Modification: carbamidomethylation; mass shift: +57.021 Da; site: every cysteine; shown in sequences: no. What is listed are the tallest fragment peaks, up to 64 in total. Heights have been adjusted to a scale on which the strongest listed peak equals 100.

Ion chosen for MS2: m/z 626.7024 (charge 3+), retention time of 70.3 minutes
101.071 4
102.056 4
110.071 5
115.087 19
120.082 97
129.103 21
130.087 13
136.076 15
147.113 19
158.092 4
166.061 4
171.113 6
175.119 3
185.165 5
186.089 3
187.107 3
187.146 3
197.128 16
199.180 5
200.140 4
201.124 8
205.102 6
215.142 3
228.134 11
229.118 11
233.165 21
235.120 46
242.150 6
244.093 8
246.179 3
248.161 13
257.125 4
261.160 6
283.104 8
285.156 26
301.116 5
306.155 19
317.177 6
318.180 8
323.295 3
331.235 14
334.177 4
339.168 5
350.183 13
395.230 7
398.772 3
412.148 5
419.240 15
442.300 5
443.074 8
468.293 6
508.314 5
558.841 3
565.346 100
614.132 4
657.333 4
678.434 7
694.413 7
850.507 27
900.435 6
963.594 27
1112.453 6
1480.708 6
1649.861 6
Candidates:
#1 AAVENLGFIITAIPHALK (prob. 90%)
Monoisotopic mass: 1877.0775 Da | Precursor error: +4.2 ppm | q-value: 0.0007 | From protein: Molybdopterin adenylyltransferase (mog, A0A0B7GRT1) | Observed mass: 1877.085 Da
Annotation: 102.06 imm E | 110.07 imm H | 115.09 a2 | 120.08 imm F | 129.10 y1-18 | 130.09 y1-17 | 147.11 y1 | 171.11 int. AV | 200.14 int. NL-28 | 201.12 int. VE-28 | 228.13 int. NL | 229.12 int. VE | 233.17 int. FI-28 | 235.12 int. PH | 242.15 b3 | 244.09 int. EN | 261.16 int. FI | 285.16 int. NLG | 306.16 int. PHA | 318.18 int. LGF | 331.24 y3 | 419.24 int. AIPH | 468.29 y4 | 565.35 y5 | 678.43 y6 | 850.51 y8 | 963.59 y9

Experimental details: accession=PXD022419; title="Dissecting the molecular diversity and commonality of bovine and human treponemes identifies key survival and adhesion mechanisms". Sample conditions: material: cell pellet. The peptides result from digestion with trypsin. MS instrument: Q Exactive.